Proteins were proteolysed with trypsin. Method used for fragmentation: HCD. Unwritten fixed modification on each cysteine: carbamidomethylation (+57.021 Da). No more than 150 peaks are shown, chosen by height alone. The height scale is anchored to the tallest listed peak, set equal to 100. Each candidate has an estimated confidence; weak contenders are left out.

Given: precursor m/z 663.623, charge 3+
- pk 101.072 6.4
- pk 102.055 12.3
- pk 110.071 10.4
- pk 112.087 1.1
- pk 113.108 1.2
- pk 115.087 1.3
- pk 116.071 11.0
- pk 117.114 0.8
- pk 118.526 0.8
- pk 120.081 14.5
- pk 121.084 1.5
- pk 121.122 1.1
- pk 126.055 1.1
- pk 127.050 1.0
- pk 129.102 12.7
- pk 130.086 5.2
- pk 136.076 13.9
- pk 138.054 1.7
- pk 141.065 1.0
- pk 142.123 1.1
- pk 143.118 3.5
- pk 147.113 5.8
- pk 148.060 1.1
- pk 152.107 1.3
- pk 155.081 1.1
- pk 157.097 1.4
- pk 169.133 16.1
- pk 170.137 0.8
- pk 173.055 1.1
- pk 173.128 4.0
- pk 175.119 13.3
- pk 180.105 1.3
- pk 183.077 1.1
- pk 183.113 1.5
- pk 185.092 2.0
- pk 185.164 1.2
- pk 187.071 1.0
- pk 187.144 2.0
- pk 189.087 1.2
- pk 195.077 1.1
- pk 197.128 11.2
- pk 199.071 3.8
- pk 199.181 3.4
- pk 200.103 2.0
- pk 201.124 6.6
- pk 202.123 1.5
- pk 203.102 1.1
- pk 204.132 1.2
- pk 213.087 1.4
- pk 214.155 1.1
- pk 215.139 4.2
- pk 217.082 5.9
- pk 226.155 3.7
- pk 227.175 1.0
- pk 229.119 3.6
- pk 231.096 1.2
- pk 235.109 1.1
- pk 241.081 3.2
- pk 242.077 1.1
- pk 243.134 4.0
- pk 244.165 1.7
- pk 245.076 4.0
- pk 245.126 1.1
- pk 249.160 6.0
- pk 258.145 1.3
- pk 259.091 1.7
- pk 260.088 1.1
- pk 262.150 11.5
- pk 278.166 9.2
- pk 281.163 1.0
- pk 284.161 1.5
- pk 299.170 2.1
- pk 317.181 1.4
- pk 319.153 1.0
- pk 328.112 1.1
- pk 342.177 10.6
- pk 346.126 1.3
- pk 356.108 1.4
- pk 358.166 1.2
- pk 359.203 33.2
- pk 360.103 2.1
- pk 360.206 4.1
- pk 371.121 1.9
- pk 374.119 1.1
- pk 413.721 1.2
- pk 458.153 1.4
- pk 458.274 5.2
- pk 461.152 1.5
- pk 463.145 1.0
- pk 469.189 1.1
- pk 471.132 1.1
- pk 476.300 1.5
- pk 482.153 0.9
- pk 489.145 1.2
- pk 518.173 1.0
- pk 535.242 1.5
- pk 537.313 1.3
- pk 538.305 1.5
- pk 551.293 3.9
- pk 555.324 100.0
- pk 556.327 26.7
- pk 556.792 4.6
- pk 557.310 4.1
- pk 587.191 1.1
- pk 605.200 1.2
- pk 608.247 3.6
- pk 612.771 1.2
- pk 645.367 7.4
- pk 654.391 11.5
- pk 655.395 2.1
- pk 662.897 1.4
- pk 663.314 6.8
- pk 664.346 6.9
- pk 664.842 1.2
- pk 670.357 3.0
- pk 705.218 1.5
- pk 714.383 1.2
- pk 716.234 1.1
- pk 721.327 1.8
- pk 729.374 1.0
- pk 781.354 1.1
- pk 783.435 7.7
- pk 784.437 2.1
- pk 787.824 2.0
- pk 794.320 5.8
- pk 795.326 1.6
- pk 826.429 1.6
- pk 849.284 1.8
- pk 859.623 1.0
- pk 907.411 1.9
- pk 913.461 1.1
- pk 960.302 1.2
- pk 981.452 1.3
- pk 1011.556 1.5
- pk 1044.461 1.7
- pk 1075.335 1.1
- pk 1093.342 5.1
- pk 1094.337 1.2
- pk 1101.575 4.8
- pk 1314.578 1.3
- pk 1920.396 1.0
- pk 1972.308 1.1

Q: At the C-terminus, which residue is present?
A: R = arginine.

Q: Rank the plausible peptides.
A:
  GDSESEEDEDLEVPVPSR	near certain

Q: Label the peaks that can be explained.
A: 102.055 -> imm. E, 112.087 -> imm. R-NH3, 157.097 -> int. PS-CO, 169.133 -> int. VP-CO, 170.137 -> int. VP-CO 13C, 173.055 -> b2, 175.119 -> y1, 180.105 -> y3^2, 185.092 -> int. PS, 189.087 -> int. SE-CO, 197.128 -> int. VP, 199.071 -> int. SE-H2O, 201.124 -> int. DL-CO, 215.139 -> int. LE-CO, 217.082 -> int. SE, 229.119 -> int. DL, 231.096 -> int. EE-CO, 241.081 -> int. EE-H2O, 242.077 -> b3-H2O, 243.134 -> int. LE, 245.076 -> int. ED, 245.126 -> y2-NH3, 259.091 -> int. EE, 260.088 -> b3, 262.150 -> y2, 278.166 -> y5^2, 284.161 -> int. VPS, 328.112 -> int. ESE-H2O, 342.177 -> y3-NH3, 346.126 -> int. ESE, 356.108 -> int. EED-H2O, 359.203 -> y3, 360.103 -> int. DED, 360.206 -> y3 13C, 371.121 -> b4-H2O, 374.119 -> int. EED, 458.153 -> b5-H2O, 458.274 -> y4, 461.152 -> int. SEED, 489.145 -> int. EDED, 537.313 -> y5-H2O, 538.305 -> y5-NH3, 555.324 -> y5, 556.327 -> y5 13C, 587.191 -> b6-H2O, 605.200 -> b6, 654.391 -> y6, 655.395 -> y6 13C, 716.234 -> b7-H2O, 783.435 -> y7, 784.437 -> y7 13C, 849.284 -> b8, 960.302 -> b9-H2O, 1011.556 -> y9, 1075.335 -> b10-H2O, 1093.342 -> b10, 1094.337 -> b10 13C

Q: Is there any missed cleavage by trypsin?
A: No missed cleavages.